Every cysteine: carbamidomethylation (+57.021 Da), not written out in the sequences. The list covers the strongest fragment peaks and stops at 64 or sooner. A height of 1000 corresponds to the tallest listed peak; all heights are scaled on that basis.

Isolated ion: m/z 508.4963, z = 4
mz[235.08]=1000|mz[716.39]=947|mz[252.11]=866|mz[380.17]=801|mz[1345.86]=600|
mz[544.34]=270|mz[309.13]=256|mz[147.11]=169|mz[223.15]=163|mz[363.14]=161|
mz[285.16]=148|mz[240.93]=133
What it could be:
  NHGAPSDEDRHVGDLGNIK (prob. 0.90)
Modified residues: none; Chemical formula: C83H131N29O31; Theoretical neutral mass: 2029.9566 Da; Share of listed intensity explained: 84%; Protein match: Superoxide dismutase [Cu-Zn] (BJF96_g5257, A0A2J8E0L2); Position in protein: 71-89; Organism: Verticillium dahliae; Observed mass: 2029.956 Da; Residues whose order the peaks leave open: N1-H2, P5-V12, G13-D14, L15-I18
Peaks accounted for:
  147.11 y1
  544.34 y5
  716.39 y7
  252.11 b2
  309.13 b3
  380.17 b4
  235.08 b2-NH3
  363.14 b4-NH3
  285.16 int LGN

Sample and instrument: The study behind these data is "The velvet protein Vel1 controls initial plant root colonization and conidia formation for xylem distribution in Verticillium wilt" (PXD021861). The biological source of the sample is Verticillium dahliae JR2. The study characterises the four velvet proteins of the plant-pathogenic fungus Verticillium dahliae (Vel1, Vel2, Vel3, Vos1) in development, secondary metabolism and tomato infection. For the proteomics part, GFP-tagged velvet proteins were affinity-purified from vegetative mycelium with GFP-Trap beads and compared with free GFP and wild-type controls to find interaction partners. The sample: strain: JR2; material: mycelium; medium: potato dextrose medium; time: 72 h growth; extract: GFP-Trap affinity pull-down. The enzyme used for digestion was trypsin. The measurements were made on Q Exactive HF. The software merged each recognised isotope cluster into one peak at charge 1.